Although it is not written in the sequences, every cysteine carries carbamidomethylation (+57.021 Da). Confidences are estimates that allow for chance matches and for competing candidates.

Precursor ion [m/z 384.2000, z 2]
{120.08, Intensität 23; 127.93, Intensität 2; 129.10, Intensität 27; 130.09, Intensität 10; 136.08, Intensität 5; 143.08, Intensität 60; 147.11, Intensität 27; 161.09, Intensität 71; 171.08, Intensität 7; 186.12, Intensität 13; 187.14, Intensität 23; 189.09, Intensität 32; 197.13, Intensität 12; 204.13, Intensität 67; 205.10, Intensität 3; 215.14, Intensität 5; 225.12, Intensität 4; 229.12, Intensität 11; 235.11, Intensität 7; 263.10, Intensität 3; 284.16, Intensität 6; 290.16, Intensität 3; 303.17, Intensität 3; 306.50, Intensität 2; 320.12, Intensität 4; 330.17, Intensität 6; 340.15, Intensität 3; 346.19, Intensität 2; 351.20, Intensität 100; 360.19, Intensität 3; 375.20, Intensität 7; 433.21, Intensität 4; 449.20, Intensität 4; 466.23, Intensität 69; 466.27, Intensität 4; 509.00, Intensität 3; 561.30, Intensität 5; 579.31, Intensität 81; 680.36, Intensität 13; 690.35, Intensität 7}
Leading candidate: STLDFGK (prob. 0.99)
Mods: none
Chemical formula: C34H54N8O12
Monoisotopic mass: 766.3861 Da
Mass error: -0.9 ppm
Share of listed intensity explained: 87%
Bonds covered: 6 of 6
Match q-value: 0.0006
Precursor neutral mass: 766.385 Da
Stretches of unproven order: none
Fragment matches: immonium F (120.08), y(1)-18 (129.10), y(1)-17 (130.09), y(1) (147.11), a(2) (161.09), b(2)-18 (171.08), y(2)-18 (186.12), int(TL-28) (187.14), b(2) (189.09), int(TL-18) (197.13), y(2) (204.13), int(FG) (205.10), int(TL) (215.14), int(LD) (229.12), int(DF-28) (235.11), int(DF) (263.10), b(3)-18 (284.16), y(5)^2+ (290.16), int(DFG) (320.12), int(TLD) (330.17), y(3) (351.20), p-18^2+ (375.20), int(LDFG) (433.21), y(4)-17 (449.20), y(4) (466.23), y(5)-18 (561.30), y(5) (579.31), y(6) (680.36)

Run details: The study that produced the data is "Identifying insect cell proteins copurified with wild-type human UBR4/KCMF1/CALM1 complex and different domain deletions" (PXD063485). Species: Trichoplusia ni. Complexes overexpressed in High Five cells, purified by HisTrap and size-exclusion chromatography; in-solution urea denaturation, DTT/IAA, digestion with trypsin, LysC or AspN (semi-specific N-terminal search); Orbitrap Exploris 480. Sample conditions: strain: High Five cells; material: purified recombinant human UBR4/KCMF1/CALM1 complex with copurified insect proteins; extract: HisTrap affinity and size-exclusion purification. Protein cleavage by trypsin. Instrument used: Orbitrap Exploris 480. Fragmentation used: HCD.